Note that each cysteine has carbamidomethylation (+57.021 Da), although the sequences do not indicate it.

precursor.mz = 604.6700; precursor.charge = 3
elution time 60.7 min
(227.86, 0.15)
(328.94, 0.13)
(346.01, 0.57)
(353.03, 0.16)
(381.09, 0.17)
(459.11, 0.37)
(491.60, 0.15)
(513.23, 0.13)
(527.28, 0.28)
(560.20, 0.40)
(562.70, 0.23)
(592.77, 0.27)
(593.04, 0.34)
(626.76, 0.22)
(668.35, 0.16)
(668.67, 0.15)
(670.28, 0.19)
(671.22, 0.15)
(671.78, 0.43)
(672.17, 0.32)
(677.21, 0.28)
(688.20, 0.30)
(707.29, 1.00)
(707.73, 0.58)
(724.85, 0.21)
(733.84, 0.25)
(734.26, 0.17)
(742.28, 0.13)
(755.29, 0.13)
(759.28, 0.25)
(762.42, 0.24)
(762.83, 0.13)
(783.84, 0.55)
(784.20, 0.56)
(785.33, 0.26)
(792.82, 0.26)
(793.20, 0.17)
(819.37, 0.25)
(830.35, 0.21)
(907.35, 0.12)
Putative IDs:
1. VKPDASSIALAAQTLGNR, probability 0.99
Formula: C77H134N24O26
Matched intensity: 44%
Measured neutral mass: 1810.988 Da
Order taken from the database: V1-K2, P3-L10
Peak annotations: 346.01 -> y(3) | 459.11 -> y(4) | 491.60 -> b(10)(2+) | 527.28 -> b(11)(2+) | 560.20 -> y(5) | 562.70 -> b(12)(2+) | 626.76 -> b(13)(2+) | 670.28 -> y(6)-H2O | 677.21 -> b(14)(2+) | 688.20 -> y(6) | 724.85 -> b(15)-H2O(2+) | 733.84 -> b(15)(2+) | 742.28 -> y(7)-NH3 | 759.28 -> y(7) | 762.42 -> b(16)(2+) | 792.82 -> y(16)(2+) | 819.37 -> b(17)(2+) | 830.35 -> y(8)

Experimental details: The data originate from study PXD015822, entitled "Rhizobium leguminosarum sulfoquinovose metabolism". Taxonomy: Rhizobium cf. leguminosarum. The sample: material: whole cell lysate; treatment: sulfoquinovose. Cleavage enzyme: trypsin. The measurements used LTQ Orbitrap Elite as the mass spectrometer and CID for fragmentation. Fragment m/z values are accurate only to about 0.5.